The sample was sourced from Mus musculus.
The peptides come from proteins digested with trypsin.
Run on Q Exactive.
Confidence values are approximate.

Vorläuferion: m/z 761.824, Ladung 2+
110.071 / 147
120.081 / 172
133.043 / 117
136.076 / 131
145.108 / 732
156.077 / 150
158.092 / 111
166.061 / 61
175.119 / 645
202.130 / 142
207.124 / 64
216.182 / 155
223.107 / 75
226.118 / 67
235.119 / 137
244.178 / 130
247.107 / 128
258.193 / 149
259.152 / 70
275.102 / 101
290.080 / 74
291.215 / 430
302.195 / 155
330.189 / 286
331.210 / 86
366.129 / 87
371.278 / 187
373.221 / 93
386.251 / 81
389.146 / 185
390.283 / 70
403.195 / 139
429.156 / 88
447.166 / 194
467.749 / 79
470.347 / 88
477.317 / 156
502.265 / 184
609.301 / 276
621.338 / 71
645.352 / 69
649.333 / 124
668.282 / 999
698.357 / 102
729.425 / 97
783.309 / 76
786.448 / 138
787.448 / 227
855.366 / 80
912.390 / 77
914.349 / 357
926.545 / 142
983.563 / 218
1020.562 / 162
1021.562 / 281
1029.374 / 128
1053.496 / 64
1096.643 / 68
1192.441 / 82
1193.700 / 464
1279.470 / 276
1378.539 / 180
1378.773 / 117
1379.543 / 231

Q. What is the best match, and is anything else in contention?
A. (itraq4)-VSYDMDGFC(cam)ER
How sure: 99%

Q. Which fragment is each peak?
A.
| m/z | ion |
|---|---|
| 175.119 | y1 |
| 668.282 | y5 |
| 783.309 | y6 |
| 914.349 | y7 |
| 1029.374 | y8 |
| 1192.441 | y9 |
| 1279.470 | y10 |
| 244.178 | b1 |
| 331.210 | b2 |
| 609.301 | b4 |
| 855.366 | b6 |
| 912.390 | b7 |
| 158.092 | y1-17 |
| 447.166 | y3-17 |
| 216.182 | a1 |
| 366.129 | int SYD |
| 120.081 | Imm-F |
| 133.043 | Imm-C(cam) |
| 136.076 | Imm-Y |
| 145.108 | tag ion |

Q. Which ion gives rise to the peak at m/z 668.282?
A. m/z 668.282 = y5; the last 5 residues (GFCER), charge 1+.